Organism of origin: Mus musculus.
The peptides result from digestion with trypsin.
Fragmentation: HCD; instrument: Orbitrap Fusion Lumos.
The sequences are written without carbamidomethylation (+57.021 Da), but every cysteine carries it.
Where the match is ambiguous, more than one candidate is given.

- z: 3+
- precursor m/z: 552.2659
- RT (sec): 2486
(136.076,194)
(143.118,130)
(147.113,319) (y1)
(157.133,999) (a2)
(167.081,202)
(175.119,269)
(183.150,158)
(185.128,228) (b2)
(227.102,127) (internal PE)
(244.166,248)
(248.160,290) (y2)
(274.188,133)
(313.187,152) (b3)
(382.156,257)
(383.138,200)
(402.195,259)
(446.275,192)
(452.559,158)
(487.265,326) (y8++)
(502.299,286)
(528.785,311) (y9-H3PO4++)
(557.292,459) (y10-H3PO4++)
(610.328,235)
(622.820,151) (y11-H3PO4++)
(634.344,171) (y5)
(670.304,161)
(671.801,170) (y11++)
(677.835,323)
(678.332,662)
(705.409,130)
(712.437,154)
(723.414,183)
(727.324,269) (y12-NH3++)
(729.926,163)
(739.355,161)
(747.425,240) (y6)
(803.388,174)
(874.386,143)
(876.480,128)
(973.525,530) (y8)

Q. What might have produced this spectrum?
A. AIQMGT(+79.97)PELEKETK (99%)